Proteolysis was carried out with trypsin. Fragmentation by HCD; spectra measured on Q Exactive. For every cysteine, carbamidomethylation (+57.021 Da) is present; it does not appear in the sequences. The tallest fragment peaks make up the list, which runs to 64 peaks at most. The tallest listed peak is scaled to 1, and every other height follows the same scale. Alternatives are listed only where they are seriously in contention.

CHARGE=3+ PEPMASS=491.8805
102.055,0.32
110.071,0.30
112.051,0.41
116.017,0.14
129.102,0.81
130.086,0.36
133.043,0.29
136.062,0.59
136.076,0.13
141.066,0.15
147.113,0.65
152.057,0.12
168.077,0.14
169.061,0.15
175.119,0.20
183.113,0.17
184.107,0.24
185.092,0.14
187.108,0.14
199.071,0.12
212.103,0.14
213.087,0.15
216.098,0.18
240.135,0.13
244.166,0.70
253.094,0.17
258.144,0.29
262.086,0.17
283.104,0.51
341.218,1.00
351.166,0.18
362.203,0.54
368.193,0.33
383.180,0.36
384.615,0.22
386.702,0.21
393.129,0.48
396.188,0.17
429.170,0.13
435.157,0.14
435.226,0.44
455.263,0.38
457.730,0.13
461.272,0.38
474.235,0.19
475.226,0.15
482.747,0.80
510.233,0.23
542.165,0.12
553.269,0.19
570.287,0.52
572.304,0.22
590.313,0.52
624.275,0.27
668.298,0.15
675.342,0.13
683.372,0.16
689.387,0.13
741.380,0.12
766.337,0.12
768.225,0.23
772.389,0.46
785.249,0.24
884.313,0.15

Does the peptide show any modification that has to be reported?
No.

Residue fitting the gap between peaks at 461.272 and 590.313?
The step is 129.041; glutamate (E) has residue mass 129.043 and matches it.

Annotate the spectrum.
mz,ion
147.11,y(1)+ +K
362.20,y(3)+ +SQ
461.27,y(4)+ +V
590.31,y(5)+ +E
689.39,y(6)+ +V
542.17,b(4)+
785.25,b(6)+ +QD
393.13,b(6)++
884.31,b(7)+ +V
129.10,y(1)-H2O+
130.09,y(1)-NH3+
258.14,y(2)-NH3+
572.30,y(5)-H2O+
457.73,y(8)-H2O++
768.23,b(6)-NH3+
384.62,b(6)-NH3++
133.04,a(1)+
262.09,a(2)+
102.06,imm(E)
110.07,imm(H)

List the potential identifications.
CEDHQDVEVSQK
Confidence: confident

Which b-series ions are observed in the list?
b4, b6 and b7.

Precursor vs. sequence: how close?
Using the theoretical m/z of 491.8807, one obtains an error of -0.3 ppm.

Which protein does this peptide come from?
LBH domain containing 1 (Lbhd1, A0A087WPA0), residues 43 to 54.